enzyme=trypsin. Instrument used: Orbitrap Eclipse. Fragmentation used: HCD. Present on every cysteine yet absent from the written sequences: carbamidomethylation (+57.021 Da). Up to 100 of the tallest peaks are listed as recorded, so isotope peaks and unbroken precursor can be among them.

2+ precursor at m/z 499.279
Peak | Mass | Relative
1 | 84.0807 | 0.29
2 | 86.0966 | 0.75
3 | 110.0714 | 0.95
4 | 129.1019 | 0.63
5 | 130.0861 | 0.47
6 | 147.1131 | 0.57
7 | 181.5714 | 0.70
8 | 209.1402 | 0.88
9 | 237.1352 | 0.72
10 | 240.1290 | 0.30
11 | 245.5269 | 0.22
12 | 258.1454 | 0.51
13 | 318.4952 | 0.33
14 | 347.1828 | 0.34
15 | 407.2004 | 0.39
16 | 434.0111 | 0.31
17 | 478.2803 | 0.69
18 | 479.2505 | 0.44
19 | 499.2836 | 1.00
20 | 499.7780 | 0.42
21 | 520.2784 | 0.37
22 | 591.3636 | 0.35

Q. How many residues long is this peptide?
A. Residues: 8.

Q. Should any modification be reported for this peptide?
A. Negative.

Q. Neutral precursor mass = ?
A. A neutral mass of 996.543 Da follows from (m/z − 1.00728) × 2.

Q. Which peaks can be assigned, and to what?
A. 499.2836 precursor++; 110.0714 Imm-H; 209.1402 a2+; 86.0966 Imm-L/I; 237.1352 b2+; 478.2803 b4+; 129.1019 y1-H2O+; 147.1131 y1+; 258.1454 y2-H2O+; 130.0861 y1-NH3+; 407.2004 y3+; 520.2784 y4+; 591.3636 b5+; 347.1828 b3-H2O+; 84.0807 Imm-K-NH3

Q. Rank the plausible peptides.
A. HVQIIMEK
Reliability: 98%